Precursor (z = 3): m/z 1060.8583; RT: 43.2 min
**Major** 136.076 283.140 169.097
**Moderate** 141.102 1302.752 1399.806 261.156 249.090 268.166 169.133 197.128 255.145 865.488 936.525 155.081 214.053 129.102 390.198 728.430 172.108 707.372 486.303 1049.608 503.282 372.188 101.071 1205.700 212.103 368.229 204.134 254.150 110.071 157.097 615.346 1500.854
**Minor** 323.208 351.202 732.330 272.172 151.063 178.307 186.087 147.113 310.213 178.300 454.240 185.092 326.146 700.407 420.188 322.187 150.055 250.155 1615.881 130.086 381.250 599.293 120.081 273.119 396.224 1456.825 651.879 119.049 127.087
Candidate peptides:
- TM[Oxidation]LDQQTDPNNKYDTPPGVLAHLETLPR | strong
Mods: oxidation on M2
Formula: C137H218N38O47S
Error: -0.8 ppm
Intensity explained: 46%
Bond coverage: 13 of 27
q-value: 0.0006
Organism: Scylla paramamosain
Precursor neutral mass: 3179.553 Da
Cleavage: one end was not made by the enzyme
Order not fixed by the main ion series: T1-M2, L3-Y13, G18-V19, T25-L26, P27-R28
Assignments:
101.071: Q immonium
110.071: H immonium
136.076: Y immonium
185.092: b2-CH4SO
249.090: b2
254.150: int(PGV)
255.145: y2-NH3
272.172: y2
322.187: int(LAH)
326.146: int(PNN)
351.202: int(PPGV)
368.229: y3-NH3
454.240: int(PNNK)
486.303: y4
615.346: y5
651.879: y12++
700.407: y13++
728.430: y6
732.330: int(PNNKYD)
865.488: y7
936.525: y8
1049.608: y9
1205.700: y11
1302.752: y12
1399.806: y13
1500.854: y14
1615.881: y15

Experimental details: The biological source of the sample is Scylla paramamosain. enzyme=trypsin. Fragment spectra were generated by HCD and measured on Orbitrap Fusion Lumos.